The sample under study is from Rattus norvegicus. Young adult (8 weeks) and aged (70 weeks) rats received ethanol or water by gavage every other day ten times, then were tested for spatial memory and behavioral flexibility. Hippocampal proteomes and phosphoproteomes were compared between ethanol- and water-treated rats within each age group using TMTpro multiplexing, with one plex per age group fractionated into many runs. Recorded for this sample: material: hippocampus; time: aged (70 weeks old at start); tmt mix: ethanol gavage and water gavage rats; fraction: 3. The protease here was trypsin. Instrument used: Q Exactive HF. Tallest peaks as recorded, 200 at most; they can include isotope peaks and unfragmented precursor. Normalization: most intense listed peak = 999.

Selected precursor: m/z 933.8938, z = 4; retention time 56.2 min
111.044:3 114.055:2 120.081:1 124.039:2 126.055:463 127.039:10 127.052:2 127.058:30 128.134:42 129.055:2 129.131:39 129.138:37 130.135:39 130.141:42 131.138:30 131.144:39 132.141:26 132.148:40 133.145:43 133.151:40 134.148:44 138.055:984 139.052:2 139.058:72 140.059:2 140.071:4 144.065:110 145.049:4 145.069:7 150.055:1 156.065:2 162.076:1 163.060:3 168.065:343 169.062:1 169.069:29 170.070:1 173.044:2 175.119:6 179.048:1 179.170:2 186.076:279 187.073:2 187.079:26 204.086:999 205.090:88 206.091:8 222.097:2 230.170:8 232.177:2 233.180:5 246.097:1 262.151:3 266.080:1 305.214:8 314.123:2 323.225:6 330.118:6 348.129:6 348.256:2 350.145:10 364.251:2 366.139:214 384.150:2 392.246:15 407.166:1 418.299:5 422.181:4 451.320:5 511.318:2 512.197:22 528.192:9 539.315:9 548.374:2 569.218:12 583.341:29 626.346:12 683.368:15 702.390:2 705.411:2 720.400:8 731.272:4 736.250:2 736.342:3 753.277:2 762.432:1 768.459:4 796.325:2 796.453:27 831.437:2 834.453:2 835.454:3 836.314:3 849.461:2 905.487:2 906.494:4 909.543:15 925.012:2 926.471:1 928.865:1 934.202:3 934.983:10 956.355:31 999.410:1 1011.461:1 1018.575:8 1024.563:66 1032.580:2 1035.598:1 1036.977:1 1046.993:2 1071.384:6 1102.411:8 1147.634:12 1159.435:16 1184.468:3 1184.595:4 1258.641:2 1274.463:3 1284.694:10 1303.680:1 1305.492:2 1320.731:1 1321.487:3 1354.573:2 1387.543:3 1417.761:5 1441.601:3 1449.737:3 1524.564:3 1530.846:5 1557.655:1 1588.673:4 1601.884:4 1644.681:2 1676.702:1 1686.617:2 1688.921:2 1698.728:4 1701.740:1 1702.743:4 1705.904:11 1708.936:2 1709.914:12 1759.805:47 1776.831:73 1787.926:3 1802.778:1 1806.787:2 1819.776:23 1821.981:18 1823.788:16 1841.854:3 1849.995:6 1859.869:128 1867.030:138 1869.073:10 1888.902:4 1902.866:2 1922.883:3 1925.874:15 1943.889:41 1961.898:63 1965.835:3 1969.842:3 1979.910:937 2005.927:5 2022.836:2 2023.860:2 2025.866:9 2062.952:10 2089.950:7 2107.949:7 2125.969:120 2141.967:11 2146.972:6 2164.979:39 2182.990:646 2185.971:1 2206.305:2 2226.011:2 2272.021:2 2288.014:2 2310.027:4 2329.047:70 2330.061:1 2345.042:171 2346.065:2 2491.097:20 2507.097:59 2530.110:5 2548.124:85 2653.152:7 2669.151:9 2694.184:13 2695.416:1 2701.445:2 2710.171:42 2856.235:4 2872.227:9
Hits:
  (+304.21)-SFSGLLDC(+57.02)GNC(+57.02)SR, glycosylated (about 1956 Da of glycan, composition uncertain): 90%
Precursor neutral mass: 3731.546 Da
Fragment ions: 392.246 (b1); 626.346 (b3); 683.368 (b4); 796.453 (b5); 909.543 (b6); 1024.563 (b7); 768.459 (a5); 138.055 (oxonium HexNAc fragment); 144.065 (oxonium HexNAc fragment); 168.065 (oxonium HexNAc-2H2O); 186.076 (oxonium HexNAc-H2O); 204.086 (oxonium HexNAc); 366.139 (oxonium HexHexNAc); 512.197 (oxonium HexHexNAcFuc); 1776.831 (Y0); 1979.910 (Y1); 2125.969 (Y1+Fuc); 2182.990 (Y2); 2329.047 (Y2+Fuc); 2345.042 (Y3); 2507.097 (Y4); 305.214 (cleaved tag); 128.134 (reporter); 129.131 (reporter); 129.138 (reporter); 130.135 (reporter); 130.141 (reporter); 131.138 (reporter); 131.144 (reporter); 132.141 (reporter); 132.148 (reporter); 133.145 (reporter); 133.151 (reporter); 134.148 (reporter); 139.058 (oxonium HexNAc fragment iso1); 145.069 (oxonium HexNAc fragment iso1); 169.069 (oxonium HexNAc-2H2O iso1); 170.070 (oxonium HexNAc-2H2O iso2); 187.079 (oxonium HexNAc-H2O iso1); 205.090 (oxonium HexNAc iso1); 206.091 (oxonium HexNAc iso2); 2330.061 (Y2+Fuc iso1)